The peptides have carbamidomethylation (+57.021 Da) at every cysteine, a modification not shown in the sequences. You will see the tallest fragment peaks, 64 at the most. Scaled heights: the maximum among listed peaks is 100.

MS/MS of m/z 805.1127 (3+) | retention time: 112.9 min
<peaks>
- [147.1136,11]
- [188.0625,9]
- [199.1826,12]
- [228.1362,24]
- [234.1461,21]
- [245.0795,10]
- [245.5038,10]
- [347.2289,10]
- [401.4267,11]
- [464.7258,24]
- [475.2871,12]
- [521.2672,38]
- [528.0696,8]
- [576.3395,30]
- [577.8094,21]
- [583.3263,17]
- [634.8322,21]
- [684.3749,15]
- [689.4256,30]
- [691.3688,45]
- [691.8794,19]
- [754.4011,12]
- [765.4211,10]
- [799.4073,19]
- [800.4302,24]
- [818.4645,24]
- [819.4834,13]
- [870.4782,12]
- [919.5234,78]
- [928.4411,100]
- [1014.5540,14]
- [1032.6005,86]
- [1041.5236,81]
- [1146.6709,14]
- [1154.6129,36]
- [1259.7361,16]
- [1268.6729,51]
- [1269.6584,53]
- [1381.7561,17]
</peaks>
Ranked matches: {"RDPTLTDELLNILTELTQLSK": "99%"}
Mods: none; Chemical formula: C105H181N27O37; Theoretical neutral mass: 2412.3112 Da; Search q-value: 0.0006; Taxon: Homo sapiens; Peptide ends: one end was not made by the enzyme; Order not fixed by the main ion series: R1-L5
Peak annotations:
ion	m/z
y1	147.1136
internal-LN	228.1362
y2	234.1461
internal-DE	245.0795
y3	347.2289
b8++	464.7258
y4	475.2871
b9++	521.2672
y5	576.3395
b10++	577.8094
b5	583.3263
b11++	634.8322
b6	684.3749
y6	689.4256
b12++	691.3688
b7	799.4073
y7	818.4645
y8	919.5234
b8	928.4411
y18-NH3++	1014.5540
y9	1032.6005
b9	1041.5236
b10	1154.6129
y11	1259.7361
b11	1268.6729
b12	1381.7561

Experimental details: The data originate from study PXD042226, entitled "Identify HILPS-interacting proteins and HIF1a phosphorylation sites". Source organism: Homo sapiens. Sample conditions: material: RNA pull-down eluate; treatment: bait: biotinylated antisense HILPS RNA (control). Protease for the digest: trypsin. The fragmentation method was HCD, and the measurements were made on Q Exactive.